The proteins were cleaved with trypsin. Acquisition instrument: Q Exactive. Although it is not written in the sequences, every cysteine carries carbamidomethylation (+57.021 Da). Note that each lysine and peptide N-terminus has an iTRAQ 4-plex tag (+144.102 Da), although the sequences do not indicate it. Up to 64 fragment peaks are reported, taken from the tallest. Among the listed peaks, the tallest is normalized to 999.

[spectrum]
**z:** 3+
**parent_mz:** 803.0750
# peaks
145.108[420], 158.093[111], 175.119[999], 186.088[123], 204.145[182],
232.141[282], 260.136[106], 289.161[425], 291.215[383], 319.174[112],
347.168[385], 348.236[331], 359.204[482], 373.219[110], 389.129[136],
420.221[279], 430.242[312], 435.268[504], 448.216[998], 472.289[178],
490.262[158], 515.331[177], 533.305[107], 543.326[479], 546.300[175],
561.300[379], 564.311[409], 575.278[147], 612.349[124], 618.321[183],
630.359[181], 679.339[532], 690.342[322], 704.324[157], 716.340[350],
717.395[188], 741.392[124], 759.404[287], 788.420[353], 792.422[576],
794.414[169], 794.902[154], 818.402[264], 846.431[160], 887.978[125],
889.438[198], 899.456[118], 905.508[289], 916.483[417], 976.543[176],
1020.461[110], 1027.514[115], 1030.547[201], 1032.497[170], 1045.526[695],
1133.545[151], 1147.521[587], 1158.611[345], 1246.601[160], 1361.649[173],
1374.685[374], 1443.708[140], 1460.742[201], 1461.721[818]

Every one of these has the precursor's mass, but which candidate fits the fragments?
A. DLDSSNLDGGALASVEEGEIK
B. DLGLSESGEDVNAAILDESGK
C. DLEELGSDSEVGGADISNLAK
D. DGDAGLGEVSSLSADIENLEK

B. In terms of matched b and y ions, the counts are 5 for A, 19 for B, 3 for C and 2 for D.

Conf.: confident
What each peak is:
145.108	intact tag
232.141	a1
260.136	b1
291.215	y1
348.236	y2
373.219	b2
389.129	SGED internal
430.242	b3
435.268	y3
515.331	a4
543.326	b4
546.300	y4-H2O
564.311	y4
612.349	b5-H2O
630.359	b5
679.339	y5
741.392	b6-H2O
759.404	b6
792.422	y6
846.431	b7
889.438	y16^2+
905.508	y7
976.543	y8
1030.547	y9-NH3
1032.497	b9
1147.521	b10
1246.601	b11